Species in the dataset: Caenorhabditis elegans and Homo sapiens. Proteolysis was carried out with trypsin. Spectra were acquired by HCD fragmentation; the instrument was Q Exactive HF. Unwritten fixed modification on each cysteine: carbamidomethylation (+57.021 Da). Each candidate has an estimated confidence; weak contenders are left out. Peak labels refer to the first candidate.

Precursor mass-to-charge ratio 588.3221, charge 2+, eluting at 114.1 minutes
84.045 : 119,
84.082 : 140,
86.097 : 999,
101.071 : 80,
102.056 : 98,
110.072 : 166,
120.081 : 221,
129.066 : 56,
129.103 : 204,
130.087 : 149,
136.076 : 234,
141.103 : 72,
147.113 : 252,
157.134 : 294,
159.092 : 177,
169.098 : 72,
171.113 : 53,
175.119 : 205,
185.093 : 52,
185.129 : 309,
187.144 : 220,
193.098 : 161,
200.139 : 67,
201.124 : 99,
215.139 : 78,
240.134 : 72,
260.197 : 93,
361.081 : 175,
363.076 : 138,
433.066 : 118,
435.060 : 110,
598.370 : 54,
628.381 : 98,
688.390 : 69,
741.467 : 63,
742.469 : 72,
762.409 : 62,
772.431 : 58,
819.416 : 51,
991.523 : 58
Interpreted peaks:
147.113  y1
260.197  y2
688.390  y6
991.523  y9
185.129  b2
129.103  y1-H2O
130.087  y1-NH3
157.134  a2
84.045  E-H2O immonium
84.082  K-NH3 immonium
86.097  L/I immonium
102.056  E immonium
Leading candidate: LAATMADELLK
ID confidence: 0.99
Modified residues: none
Molecular formula: C51H90N12O17S
Monoisotopic mass: 1174.6268 Da
Protein: Aminotransferase class I/classII large domain-containing protein (CELE_T25B9.1, Q22768)
Position in protein: 343-353
Neutral mass: 1174.630 Da
Order taken from the database: L1-A2, A3-M5, A6-L9